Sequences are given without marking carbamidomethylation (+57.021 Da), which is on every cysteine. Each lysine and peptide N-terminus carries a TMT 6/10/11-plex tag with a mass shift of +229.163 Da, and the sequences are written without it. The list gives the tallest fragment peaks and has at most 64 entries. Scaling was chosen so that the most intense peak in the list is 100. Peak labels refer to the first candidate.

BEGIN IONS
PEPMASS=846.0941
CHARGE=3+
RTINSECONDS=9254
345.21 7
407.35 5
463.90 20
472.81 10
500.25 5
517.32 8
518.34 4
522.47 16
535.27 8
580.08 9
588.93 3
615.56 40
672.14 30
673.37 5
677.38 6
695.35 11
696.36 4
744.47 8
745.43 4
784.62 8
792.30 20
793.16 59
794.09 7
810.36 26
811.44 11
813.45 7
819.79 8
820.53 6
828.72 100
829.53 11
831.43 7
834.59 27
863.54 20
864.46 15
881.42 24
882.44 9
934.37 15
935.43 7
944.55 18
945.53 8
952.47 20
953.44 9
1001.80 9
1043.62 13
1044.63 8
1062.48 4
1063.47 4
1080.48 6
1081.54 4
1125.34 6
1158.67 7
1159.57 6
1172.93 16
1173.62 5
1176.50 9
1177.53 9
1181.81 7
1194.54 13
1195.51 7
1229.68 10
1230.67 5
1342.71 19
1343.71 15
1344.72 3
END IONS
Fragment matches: {"y3 +GIR": 345.21, "y4 +W(kyn)": 535.27, "y5 +C": 695.35, "y6 +D": 810.36, "y7 +A": 881.42, "y8 +A": 952.47, "y9 +Q": 1080.48, "y10 +N": 1194.54, "b5": 744.47, "b6 +S": 831.43, "b7 +I": 944.55, "b7^2": 472.81, "b8 +V": 1043.62, "b8^2": 522.47, "b9 +D": 1158.67, "b9^2": 580.08, "b10 +A": 1229.68, "b10^2": 615.56, "b11 +I": 1342.71, "b11^2": 672.14, "b13^2 +NQ": 793.16, "b14^2 +A": 828.72, "b17^2 +ADC": 1001.80, "b20^2 +W(kyn)GI": 1181.81, "y4-H2O": 517.32, "y5-H2O": 677.38, "y8-H2O": 934.37, "y9-H2O": 1062.48, "y9-NH3": 1063.47, "y10-H2O": 1176.50, "y10-H2O^2": 588.93, "b6-H2O": 813.45, "y5 iso1": 696.36, "b5 iso1": 745.43, "y6 iso1": 811.44, "y7 iso1": 882.44, "b7 iso1": 945.53, "y8 iso1": 953.44, "b8 iso1": 1044.63, "y9 iso1": 1081.54, "b9 iso1": 1159.57, "y10 iso1": 1195.51, "b10 iso1": 1230.67, "b11 iso1": 1343.71}
Suggested sequence: ESLNASIVDAINQAADCW(kyn)GIR 90%
Modified residues: oxidation to kynurenine on W18
Formula: C104[13C]4H175N30[15N]O37S
Calculated mass: 2535.2590 Da
Error: +0.6 ppm
Bonds covered: 15 of 20
Protein match: Stomatin-like protein 2, mitochondrial (STOML2, Q9UJZ1)
Position in protein: 151-171
Measured neutral mass: 2535.260 Da

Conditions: Organism: Homo sapiens. Experimental condition: fraction: 2. Cleavage enzyme: trypsin. Run on Orbitrap Fusion Lumos, fragmented with CID. Fragment tolerance: 0.5 m/z.